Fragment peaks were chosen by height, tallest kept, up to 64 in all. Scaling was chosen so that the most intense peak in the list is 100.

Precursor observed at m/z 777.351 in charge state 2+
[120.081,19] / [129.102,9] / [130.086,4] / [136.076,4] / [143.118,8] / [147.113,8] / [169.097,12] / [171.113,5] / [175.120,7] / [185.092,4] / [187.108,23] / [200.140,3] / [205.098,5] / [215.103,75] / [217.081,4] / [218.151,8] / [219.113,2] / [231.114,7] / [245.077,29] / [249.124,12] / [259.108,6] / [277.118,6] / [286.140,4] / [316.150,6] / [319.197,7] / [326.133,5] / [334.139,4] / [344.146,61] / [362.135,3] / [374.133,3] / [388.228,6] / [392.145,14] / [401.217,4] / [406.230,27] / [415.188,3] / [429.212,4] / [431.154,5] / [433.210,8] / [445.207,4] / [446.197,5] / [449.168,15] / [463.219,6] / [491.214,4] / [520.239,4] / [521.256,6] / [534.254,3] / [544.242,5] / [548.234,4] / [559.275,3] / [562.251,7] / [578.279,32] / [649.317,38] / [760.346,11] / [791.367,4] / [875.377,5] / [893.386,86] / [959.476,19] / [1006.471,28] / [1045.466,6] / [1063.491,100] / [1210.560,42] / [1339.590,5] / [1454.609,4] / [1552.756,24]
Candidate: VDEFGLDEAGDSTAK
Assignment confidence: near certain, 99%
Alternative assignments: none
Molecular formula: C65H100N16O28; Calculated monoisotopic mass: 1552.6893 Da; Protein match: Coatomer subunit alpha (BJF96_g9004, A0AA45AI95); Order not fixed by the main ion series: V1-D2, D7-E8
Labelled peaks: {"y11": 1063.491, "y9": 893.386, "b2": 215.103, "b3": 344.146, "y12": 1210.560, "y7": 649.317, "y6": 578.279, "internal DE": 245.077, "y10": 1006.471, "y4": 406.230, "a2": 187.108, "F immonium": 120.081, "internal DEFG": 449.168, "internal DEF": 392.145, "internal EF-28": 249.124, "y8-18": 760.346, "y1-18": 129.102, "y2": 218.151, "internal FGLD": 433.210, "internal GL-28": 143.118, "y1": 147.113, "y3": 319.197, "internal EF-18": 259.108, "y5": 521.256, "a3": 316.150, "a4": 463.219, "internal EF": 277.118, "y9-18": 875.377, "y13": 1339.590, "internal FG": 205.098, "internal GL": 171.113, "b3-18": 326.133, "internal GLD": 286.140, "internal EFG": 334.139, "y1-17": 130.086, "b5": 548.234, "b4": 491.214, "internal DE-28": 217.081, "a5": 520.239, "internal DEF-18": 374.133, "y2-18": 200.140}

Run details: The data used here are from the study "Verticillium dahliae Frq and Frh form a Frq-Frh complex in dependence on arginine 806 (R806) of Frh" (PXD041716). The specimen is from Verticillium dahliae JR2. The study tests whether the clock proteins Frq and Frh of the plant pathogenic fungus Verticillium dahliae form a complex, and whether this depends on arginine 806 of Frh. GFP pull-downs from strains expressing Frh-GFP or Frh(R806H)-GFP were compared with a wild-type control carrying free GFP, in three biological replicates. Recorded for this sample: strain: JR2; material: mycelium; medium: simulated xylem medium; time: 2 days; extract: GFP pull-down eluate. Digestion of the proteins employed trypsin. Which instrument? Q Exactive HF. Fragment m/z values are singly charged equivalents where a charge could be assigned, and as recorded otherwise.